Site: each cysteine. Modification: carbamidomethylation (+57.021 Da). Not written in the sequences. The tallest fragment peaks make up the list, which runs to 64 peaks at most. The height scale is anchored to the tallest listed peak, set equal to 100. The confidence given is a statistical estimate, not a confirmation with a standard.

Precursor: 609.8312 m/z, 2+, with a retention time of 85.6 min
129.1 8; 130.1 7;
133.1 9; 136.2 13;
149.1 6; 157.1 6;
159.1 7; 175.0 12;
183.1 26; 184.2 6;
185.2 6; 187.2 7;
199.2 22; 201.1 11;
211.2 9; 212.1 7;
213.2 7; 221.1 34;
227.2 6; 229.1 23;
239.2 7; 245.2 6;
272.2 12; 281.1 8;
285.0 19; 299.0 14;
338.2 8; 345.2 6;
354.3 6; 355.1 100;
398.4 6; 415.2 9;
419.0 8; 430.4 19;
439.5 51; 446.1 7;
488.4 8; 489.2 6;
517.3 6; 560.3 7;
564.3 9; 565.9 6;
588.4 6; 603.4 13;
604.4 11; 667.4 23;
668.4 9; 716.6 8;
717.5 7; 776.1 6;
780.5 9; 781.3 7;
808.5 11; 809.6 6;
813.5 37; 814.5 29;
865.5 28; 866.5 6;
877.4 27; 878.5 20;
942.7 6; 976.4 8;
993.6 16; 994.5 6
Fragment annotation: 175.0 y1 +R, 272.2 y2 +P, 667.4 y5 +TM[+15.9949]F, 780.5 y6 +L, 877.4 y7 +P, 439.5 y7(2+), 229.1 b2 +LD, 157.1 y1-18, 430.4 y7-18(2+), 211.2 b2-18, 201.1 a2, 668.4 y5+i
Assignment: LDLPLTM[+15.9949]FPR (99%)
PTMs: oxidation on M7 | Elemental formula: C56H91N13O15S | Backbone bonds with an ion: 6 of 9 | Species: Mycolicibacterium smegmatis | Neutral mass: 1217.648 Da | Order not shown by the fragments: L1-D2, T6-F8

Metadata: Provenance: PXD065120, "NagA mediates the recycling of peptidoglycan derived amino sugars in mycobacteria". Sample origin: Mycolicibacterium smegmatis. Digestion was done with trypsin. The instrument was Orbitrap Fusion. Fragment masses are of low resolution, good to about 0.5 m/z.